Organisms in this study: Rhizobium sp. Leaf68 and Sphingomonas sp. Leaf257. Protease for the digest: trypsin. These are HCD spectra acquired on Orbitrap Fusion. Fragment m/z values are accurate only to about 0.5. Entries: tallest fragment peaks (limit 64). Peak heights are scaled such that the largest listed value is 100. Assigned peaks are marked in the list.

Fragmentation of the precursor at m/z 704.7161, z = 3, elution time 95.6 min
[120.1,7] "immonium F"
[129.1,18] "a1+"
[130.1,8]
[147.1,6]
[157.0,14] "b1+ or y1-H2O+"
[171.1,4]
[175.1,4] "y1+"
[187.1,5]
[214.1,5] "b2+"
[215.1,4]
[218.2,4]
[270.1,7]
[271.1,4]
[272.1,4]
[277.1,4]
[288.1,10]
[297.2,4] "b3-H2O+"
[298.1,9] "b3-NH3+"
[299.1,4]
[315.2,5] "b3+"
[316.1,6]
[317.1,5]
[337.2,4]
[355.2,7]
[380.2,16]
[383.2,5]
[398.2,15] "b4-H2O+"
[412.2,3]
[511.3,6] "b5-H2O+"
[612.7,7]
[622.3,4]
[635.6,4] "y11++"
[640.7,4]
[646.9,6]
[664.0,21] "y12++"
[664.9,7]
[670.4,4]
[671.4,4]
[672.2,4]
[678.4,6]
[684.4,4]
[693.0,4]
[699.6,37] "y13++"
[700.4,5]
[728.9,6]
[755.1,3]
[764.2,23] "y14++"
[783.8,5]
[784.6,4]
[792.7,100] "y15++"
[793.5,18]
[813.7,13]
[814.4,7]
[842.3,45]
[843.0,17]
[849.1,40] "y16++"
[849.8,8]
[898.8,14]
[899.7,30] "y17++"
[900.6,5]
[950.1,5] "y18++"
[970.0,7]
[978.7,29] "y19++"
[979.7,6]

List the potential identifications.
[+43.0058]-LGTTLGEAGVNIGTFHLGRR
Probability: 0.85
Alternatives: none close

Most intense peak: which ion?
The peak at m/z 792.7 is the ion y15++, which here means the last 15 residues (GEAGVNIGTFHLGRR), charge 2+.

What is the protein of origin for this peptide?
D-3-phosphoglycerate dehydrogenase (HKX05_09050, A0A7Y7UPE4, Sphingomonas sanguinis), residues 468 to 487 (other genes whose proteins hold it: 6).